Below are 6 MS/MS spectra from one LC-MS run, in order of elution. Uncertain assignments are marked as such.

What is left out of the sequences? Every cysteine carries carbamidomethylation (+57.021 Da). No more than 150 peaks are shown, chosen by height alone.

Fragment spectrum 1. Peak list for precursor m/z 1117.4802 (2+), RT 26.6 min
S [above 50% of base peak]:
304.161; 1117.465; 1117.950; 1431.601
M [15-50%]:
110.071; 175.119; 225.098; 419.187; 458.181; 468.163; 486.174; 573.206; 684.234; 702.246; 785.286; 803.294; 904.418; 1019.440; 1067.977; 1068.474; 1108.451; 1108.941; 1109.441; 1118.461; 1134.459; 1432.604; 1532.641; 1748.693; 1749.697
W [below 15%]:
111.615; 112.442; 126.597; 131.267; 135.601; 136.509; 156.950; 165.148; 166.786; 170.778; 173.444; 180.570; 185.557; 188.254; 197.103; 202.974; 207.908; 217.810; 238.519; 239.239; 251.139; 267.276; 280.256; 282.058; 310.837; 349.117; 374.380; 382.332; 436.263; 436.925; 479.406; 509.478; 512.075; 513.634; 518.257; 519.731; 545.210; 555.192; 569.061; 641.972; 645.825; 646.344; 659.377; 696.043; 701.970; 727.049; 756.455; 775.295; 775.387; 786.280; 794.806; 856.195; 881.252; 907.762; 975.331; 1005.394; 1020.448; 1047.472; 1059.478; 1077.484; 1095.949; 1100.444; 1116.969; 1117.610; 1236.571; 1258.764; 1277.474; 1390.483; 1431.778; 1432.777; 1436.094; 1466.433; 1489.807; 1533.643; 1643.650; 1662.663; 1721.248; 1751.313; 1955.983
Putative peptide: CTSHSETPTVDDEEKVDER
Confidence: 99%
Molecular formula: C88H140N26O40S
Species: Homo sapiens
Identified fragments:
y1: 175.119
y2: 304.161
y3: 419.187
y4: 518.257
y5: 646.344
y6: 775.387
b3: 349.117
b4: 486.174
b5: 573.206
b6: 702.246
b7: 803.294
b14(2+): 794.806
b4-18: 468.163
b5-18: 555.192
b6-18: 684.234
b7-18: 785.286
a4: 458.181
a5: 545.210
immonium H: 110.071

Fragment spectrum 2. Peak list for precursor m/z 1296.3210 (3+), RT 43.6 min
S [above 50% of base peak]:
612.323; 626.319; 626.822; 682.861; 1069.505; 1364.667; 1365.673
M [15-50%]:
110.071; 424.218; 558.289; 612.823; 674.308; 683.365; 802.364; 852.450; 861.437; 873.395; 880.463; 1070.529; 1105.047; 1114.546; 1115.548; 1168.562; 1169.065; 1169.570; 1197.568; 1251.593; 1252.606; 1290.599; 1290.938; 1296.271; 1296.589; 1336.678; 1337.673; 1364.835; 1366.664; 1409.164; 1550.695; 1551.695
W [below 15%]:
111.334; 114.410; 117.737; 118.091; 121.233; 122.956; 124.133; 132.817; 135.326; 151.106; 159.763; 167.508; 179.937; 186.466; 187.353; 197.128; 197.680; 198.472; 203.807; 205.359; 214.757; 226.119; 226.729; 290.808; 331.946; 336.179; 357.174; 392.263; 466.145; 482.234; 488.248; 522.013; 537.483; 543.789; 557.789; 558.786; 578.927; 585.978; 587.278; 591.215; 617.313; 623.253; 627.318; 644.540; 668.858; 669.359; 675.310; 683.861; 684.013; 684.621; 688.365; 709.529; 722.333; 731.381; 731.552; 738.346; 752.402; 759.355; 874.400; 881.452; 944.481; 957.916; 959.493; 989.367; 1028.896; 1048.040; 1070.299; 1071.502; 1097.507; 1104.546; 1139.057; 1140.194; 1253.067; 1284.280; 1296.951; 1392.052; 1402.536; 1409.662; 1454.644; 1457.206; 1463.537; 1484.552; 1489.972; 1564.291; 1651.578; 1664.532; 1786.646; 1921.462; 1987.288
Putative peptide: RPLEQQQPHHIPTSAPVYQQPQQQPVAQSYGGYK picked at isotope +1
Confidence: 85%
Molecular formula: C173H261N51O52
Species: Homo sapiens
Identified fragments:
y4: 424.218
y5: 587.278
y6: 674.308
y7: 802.364
y8: 873.395
y10: 1069.505
y11: 1197.568
b6: 752.402
b7: 880.463
b9(2+): 557.789
b10(2+): 626.319
b11(2+): 682.861
b12(2+): 731.381
b19(2+): 1104.546
b8-18: 959.493
b10-18(2+): 617.313
b15-17(2+): 852.450
b23-17(2+): 1336.678
internal PTSA: 357.174
internal QQQP: 482.234
internal PVYQ: 488.248
immonium H: 110.071
b9(2+)+i: 558.289
b9(2+)+2i: 558.786
b10(2+)+i: 626.822
b10(2+)+2i: 627.318
y6+i: 675.310
b11(2+)+i: 683.365
b11(2+)+2i: 683.861
y8+i: 874.400
b19(2+)+i: 1105.047

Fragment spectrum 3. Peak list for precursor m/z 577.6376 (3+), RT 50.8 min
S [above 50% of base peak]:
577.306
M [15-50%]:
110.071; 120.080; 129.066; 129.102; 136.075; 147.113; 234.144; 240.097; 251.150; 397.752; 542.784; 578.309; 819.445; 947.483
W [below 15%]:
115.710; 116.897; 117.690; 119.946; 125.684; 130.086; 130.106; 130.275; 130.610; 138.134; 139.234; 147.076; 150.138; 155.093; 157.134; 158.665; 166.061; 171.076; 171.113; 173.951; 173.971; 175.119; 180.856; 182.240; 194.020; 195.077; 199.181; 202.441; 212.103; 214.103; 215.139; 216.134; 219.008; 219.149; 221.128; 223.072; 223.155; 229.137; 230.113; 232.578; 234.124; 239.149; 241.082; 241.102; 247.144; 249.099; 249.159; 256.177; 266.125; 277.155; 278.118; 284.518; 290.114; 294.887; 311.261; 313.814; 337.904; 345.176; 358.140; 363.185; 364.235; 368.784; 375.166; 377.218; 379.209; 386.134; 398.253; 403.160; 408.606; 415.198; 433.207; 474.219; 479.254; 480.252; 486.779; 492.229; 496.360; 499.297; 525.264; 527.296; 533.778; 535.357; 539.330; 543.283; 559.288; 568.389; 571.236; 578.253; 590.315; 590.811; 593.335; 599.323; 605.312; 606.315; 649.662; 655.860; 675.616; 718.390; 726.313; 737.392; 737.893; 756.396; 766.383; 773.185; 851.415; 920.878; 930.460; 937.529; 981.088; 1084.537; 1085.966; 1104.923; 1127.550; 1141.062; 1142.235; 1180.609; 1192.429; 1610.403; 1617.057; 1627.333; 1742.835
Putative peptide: EQYILHQTLLEESK
Confidence: 99%
Molecular formula: C77H123N19O26
Species: Homo sapiens
Identified fragments:
y1: 147.113
y2: 234.144
y3: 363.185
y4: 492.229
y5: 605.312
y6: 718.390
y7: 819.445
y9(2+): 542.784
y10(2+): 599.323
y11(2+): 655.860
y12(2+): 737.392
y1-18: 129.102
y1-17: 130.086
y2-18: 216.134
y3-18: 345.176
y4-18: 474.219
y9-18(2+): 533.778
y10-17: 1180.609
y10-18(2+): 590.315
b2-18: 240.097
b2-17: 241.082
b3-18: 403.160
b6-18: 766.383
a2: 230.113
internal TL: 215.139
internal LH-28: 223.155
internal YI-28: 249.159
internal LH: 251.150
internal HQ: 266.125
internal YI: 277.155
internal ILH: 364.235
internal LHQ: 379.209
internal LHQT: 480.252
internal YILH: 527.296
immonium H: 110.071
immonium Y: 136.075
y1-18+i: 130.106
b2-18+i: 241.102
y9(2+)+i: 543.283
y10-18(2+)+i: 590.811
y5+i: 606.315
y12(2+)+i: 737.893

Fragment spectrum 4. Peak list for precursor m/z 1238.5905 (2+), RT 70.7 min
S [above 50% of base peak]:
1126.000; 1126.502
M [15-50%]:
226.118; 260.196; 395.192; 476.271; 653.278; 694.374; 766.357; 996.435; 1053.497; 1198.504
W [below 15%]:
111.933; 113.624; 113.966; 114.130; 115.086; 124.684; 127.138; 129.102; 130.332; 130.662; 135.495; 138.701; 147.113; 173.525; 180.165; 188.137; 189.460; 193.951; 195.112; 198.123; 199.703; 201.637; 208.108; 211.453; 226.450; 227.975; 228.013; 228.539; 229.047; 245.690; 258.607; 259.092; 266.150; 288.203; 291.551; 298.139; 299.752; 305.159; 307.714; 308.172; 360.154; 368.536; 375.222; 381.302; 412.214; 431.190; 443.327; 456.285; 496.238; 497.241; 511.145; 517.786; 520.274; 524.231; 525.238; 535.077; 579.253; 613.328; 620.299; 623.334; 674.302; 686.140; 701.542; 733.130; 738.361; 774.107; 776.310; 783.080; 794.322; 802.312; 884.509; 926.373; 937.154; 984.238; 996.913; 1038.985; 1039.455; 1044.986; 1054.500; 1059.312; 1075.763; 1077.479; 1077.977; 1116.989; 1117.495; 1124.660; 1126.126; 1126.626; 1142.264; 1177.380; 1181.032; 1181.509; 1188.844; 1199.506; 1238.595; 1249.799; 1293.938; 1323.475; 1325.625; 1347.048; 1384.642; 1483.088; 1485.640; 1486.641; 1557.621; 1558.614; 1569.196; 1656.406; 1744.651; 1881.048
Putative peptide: PQPPAEEELCSGKPFDAFTDLK
Confidence: 90%
Molecular formula: C110H166N26O37S
Species: Homo sapiens
Identified fragments:
y1: 147.113
y2: 260.196
y3: 375.222
y4: 476.271
y5: 623.334
y6: 694.374
b2: 226.118
b6: 620.299
y1-18: 129.102
b2-18: 208.108
b3-18: 305.159
a2: 198.123

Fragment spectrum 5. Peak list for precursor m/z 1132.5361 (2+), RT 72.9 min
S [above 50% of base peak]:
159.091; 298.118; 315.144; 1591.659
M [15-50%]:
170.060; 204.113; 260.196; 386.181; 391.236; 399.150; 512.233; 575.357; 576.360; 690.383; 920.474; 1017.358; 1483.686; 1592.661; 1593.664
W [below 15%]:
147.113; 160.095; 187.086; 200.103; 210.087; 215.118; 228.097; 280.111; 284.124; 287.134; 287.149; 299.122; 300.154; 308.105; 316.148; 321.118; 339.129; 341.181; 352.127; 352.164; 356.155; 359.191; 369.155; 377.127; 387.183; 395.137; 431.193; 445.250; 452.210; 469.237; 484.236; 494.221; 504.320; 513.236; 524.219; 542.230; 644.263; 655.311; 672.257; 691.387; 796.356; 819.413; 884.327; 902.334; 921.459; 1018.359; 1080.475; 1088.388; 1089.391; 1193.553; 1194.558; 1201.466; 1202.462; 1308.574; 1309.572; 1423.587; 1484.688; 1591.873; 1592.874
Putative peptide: WQASSLPADDLCTEN(deam)AIMLK
Confidence: 99%
Molecular formula: C97H154N24O34S2
Species: Homo sapiens
Identified fragments:
y1: 147.113
y2: 260.196
y3: 391.236
y4: 504.320
y5: 575.357
y6: 690.383
y8: 920.474
b2: 315.144
b3: 386.181
b2-17: 298.118
b3-17: 369.155
b5-18: 542.230
b6-18: 655.311
a2: 287.149
internal QA: 200.103
internal PAD: 284.124
internal QAS: 287.134
internal N(deam)AI: 300.154
internal ASSL: 359.191
internal PADD: 399.150
internal N(deam)AIM: 431.193
internal PADDL: 512.233
immonium W: 159.091
immonium W+i: 160.095
b2-17+i: 299.122
b2+i: 316.148
b3+i: 387.183
internal PADDL+i: 513.236
y5+i: 576.360
y6+i: 691.387

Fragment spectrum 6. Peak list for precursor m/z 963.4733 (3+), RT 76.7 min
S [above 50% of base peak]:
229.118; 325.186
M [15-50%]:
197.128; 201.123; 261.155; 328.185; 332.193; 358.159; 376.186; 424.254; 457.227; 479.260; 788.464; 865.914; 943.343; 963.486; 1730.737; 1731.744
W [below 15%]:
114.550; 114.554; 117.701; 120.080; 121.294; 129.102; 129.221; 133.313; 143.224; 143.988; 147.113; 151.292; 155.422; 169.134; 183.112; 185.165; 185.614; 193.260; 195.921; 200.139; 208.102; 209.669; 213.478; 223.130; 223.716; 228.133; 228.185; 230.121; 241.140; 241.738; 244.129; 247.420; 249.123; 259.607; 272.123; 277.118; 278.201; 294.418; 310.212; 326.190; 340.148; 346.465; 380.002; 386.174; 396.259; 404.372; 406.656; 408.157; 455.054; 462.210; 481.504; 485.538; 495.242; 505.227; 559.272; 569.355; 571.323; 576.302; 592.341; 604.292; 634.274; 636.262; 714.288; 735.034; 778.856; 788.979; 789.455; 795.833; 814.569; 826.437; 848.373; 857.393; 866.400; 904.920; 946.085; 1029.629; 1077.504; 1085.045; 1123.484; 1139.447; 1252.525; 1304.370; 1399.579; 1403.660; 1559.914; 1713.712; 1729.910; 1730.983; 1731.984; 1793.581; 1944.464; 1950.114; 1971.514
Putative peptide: VEVEFMPVQVPNDEEKN(deam)DPVLFANK
Confidence: 50%
Not ruled out: VEVEFMPVQVPN(deam)DEEKNDPVLFANK, probability 40%
These differ only in where the modification sits.
Species: Homo sapiens
Identified fragments under the best match:
y1: 147.113
y2: 261.155
y3: 332.193
y4: 479.260
y5: 592.341
y7: 788.464
y15(2+): 865.914
b2: 229.118
b3: 328.185
b4: 457.227
b5: 604.292
y1-18: 129.102
y2-17: 244.129
y15-17(2+): 857.393
a2: 201.123
a5: 576.302
internal PVL: 310.212
internal PVQ: 325.186
internal EVE-18: 340.148
internal EVE: 358.159
internal VEF: 376.186
internal EFM: 408.157
internal PVQV: 424.254
internal EVEF: 505.227
immonium F: 120.080
b2+i: 230.121
internal PVQ+i: 326.190

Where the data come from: This one is from Homo sapiens. Conditions of this sample: clinical group: histologically normal; time: adult; material: ovary; extract: basic reversed-phase peptide fractionation; method: basic reversed-phase fractionation, LTQ Orbitrap Elite; fraction: 08. The peptides result from digestion with trypsin. Fragmentation | HCD.